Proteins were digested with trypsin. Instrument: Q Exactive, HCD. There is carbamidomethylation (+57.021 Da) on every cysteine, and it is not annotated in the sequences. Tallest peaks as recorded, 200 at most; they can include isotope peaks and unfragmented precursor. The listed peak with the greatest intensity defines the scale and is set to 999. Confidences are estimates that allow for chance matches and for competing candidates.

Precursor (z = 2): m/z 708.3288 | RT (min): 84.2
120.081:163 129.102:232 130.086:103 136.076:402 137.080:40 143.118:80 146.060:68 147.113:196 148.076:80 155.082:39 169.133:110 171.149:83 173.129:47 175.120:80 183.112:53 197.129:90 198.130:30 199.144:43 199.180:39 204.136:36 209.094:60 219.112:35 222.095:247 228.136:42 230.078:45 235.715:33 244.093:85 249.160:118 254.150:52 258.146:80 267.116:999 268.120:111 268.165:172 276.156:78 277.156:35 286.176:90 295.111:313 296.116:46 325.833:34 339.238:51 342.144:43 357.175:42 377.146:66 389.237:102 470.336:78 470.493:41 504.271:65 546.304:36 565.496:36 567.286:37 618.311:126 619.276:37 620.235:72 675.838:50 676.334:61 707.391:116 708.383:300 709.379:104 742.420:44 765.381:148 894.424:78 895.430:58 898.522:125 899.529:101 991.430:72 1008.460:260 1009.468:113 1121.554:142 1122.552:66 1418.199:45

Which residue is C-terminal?
Lysine [K].

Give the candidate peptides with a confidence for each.
MYINEFNDLEK (0.99)

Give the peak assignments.
| m/z | ion |
|---|---|
| 267.116 | a2 |
| 136.076 | Y immonium |
| 295.111 | b2 |
| 1008.460 | y8 |
| 129.102 | y1-H2O |
| 147.113 | y1 |
| 120.081 | F immonium |
| 765.381 | y6 |
| 1121.554 | y9 |
| 618.311 | y5 |
| 249.160 | int YI-CO |
| 1009.468 | y8+i |
| 268.120 | a2+i |
| 130.086 | y1-NH3 |
| 389.237 | y3 |
| 244.093 | int NE |
| 258.146 | y2-H2O |
| 276.156 | y2 |
| 894.424 | y7 |
| 991.430 | y8-NH3 |
| 377.146 | int FND |
| 1122.552 | y9+i |
| 504.271 | y4 |
| 895.430 | y7+i |
| 296.116 | b2+i |
| 230.078 | int ND |
| 357.175 | int INE |
| 228.136 | int IN |
| 137.080 | Y immonium+i |
| 277.156 | int YI |

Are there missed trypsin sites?
No missed sites.

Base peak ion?
You are looking at a2 at m/z 267.116, which corresponds to the first 2 residues (MY), charge 1+, minus CO.

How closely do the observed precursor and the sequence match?
Theoretical m/z 708.3292; mass error -0.6 ppm.